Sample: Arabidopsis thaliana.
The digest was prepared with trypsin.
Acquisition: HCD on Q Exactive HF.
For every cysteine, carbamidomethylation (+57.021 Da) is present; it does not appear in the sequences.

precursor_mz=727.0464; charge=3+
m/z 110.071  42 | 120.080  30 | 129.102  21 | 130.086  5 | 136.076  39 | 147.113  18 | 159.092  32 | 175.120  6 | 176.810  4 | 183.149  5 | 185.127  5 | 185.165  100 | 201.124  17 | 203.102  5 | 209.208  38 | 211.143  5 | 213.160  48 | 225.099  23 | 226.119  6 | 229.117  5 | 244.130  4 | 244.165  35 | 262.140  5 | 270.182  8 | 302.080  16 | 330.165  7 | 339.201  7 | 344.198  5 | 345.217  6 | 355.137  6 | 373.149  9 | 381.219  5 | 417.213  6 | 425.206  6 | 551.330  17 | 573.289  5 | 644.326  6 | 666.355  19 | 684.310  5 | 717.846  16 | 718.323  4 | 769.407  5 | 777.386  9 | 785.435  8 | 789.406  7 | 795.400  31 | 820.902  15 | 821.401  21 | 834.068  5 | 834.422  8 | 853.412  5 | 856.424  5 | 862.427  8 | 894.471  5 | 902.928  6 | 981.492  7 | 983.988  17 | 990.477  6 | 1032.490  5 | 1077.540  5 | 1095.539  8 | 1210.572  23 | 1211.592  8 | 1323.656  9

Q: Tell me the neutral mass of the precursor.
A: Neutral mass: 2178.117 Da; formula: (m/z − 1.00728) × 3.

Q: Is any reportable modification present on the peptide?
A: The answer is yes: deamidation on N16.

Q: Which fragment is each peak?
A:
  185.165 a2
  213.160 b2
  110.071 imm(H)
  244.165 y2
  795.400 y7
  1210.572 y11
  129.102 y1-H2O
  666.355 y6
  147.113 y1
  201.124 internal-VT
  983.988 y19++
  551.330 y5
  1323.656 y12
  777.386 y7-H2O
  1095.539 y10
  862.427 y16++
  270.182 b3
  785.435 b8
  330.165 internal-TDL
  339.201 b4-H2O
  981.492 y9
  902.928 b18-H2O++
  226.119 internal-GSV-H2O
  185.127 internal-LA
  894.471 y8
  183.149 internal-LP-CO
  853.412 y16-H2O++
  130.086 y1-NH3
  211.143 internal-LP
  1077.540 y10-H2O
  229.117 internal-DL
  244.130 internal-GSV

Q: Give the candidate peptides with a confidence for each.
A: VLGSVTDLALDNSVEN(deam)GHLPK
Confidence: high, 99%

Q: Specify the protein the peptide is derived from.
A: Bifunctional aspartokinase/homoserine dehydrogenase 1, chloroplastic (AKHSDH1, Q9SA18), residues 60 to 80 (other genes whose proteins hold it: 4).

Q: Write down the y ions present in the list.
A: y1, y2, y5, y6, y7, y8, y9, y10, y11, y12, y16 and y19.

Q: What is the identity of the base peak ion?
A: m/z: 185.165 | Ion: a2 | Description: the first 2 residues (VL), charge 1+, minus CO